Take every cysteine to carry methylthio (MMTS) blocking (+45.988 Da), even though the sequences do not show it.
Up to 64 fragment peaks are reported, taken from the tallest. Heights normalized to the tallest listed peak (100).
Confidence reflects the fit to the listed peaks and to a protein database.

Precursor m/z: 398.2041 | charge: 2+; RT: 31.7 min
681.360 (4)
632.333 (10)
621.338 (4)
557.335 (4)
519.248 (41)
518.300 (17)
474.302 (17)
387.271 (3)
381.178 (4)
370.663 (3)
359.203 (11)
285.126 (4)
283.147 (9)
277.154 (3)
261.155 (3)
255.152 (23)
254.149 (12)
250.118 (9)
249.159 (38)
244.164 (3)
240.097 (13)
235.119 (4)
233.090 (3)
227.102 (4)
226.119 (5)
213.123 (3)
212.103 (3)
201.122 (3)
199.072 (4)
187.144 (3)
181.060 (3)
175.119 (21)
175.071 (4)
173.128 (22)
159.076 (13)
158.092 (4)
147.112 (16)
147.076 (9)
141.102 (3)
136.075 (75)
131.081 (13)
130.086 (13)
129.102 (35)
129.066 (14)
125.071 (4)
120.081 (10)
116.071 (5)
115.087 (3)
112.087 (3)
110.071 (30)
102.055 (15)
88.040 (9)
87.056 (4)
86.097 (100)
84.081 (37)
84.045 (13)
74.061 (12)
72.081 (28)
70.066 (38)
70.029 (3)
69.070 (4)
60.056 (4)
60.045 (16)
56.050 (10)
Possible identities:
1. SSM[Oxidation]SLVR (leaning, 75%)
2. none of these (doubtful, 25%)
Precursor neutral mass: 794.394 Da
Ion assignments:
mz,ion
60.045,a1
72.081,imm V
86.097,imm L/I
112.087,imm R-NH3
147.076,a2
158.092,y1-NH3
175.071,b2
175.119,y1
387.271,y3
474.302,y4
621.338,y5

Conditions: The sample is from Saccharomyces cerevisiae. The proteins had been digested by trypsin. Instrument: Q Exactive.